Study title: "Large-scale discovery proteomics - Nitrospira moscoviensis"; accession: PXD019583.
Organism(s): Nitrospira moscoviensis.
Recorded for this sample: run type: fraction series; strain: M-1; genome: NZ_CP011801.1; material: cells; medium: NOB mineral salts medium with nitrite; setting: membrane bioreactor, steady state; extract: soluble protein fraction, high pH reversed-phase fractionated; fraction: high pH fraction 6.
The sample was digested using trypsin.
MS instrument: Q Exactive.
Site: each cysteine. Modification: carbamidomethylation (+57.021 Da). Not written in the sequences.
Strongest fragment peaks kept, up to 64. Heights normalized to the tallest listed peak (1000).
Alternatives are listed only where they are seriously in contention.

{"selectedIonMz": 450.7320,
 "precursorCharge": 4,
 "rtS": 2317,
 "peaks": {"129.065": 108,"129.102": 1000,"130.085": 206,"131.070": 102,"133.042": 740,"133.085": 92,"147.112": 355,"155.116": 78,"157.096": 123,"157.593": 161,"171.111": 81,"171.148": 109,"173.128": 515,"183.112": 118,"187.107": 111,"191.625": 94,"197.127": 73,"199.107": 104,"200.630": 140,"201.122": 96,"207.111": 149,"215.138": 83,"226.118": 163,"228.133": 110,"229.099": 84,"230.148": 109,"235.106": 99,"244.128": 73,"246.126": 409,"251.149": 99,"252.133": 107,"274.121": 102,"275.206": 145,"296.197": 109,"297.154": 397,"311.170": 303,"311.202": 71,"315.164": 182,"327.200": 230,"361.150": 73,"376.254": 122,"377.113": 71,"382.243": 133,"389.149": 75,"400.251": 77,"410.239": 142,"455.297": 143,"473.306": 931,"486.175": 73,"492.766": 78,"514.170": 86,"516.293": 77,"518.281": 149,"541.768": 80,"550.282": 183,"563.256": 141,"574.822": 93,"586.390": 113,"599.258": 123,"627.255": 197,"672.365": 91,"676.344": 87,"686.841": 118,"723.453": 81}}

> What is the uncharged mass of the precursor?
Multiplying (m/z − 1.00728) by 4 gives a neutral mass of 1798.899 Da.

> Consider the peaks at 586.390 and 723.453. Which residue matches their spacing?
The spacing comes out at 137.063. That corresponds to histidine (H), residue mass 137.059.

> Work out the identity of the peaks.
147.112,y1 +K
275.206,y2 +K
376.254,y3 +T
473.306,y4 +P
586.390,y5 +I
723.453,y6 +H
492.766,y8²⁺ +NM(+15.99)
550.282,y9²⁺ +D
686.841,y11²⁺ +CI
129.065,b2 +AG
228.133,b3 +V
315.164,b4 +S
129.102,y1-H2O
130.085,y1-NH3
455.297,y4-H2O
518.281,y9-CH4SO²⁺
541.768,y9-NH3²⁺
297.154,b4-H2O
410.239,b5-H2O
599.258,b11-NH3²⁺
226.118,int GVS-H2O
244.128,int GVS
327.200,int PTK
361.150,int SIC
377.113,int DNM(+15.99)
389.149,int CID
514.170,int DNM(+15.99)H
133.042,Imm-C(cam)

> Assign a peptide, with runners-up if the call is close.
{"AGVSICIDNM(+15.99)HIPTKK": "confident"}

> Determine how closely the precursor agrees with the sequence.
Expected m/z 450.7340; deviation -4.5 ppm.

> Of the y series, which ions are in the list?
y1, y2, y3, y4, y5, y6, y8, y9 and y11.

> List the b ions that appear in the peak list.
b2, b3 and b4.

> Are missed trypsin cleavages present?
1 altogether: after K15.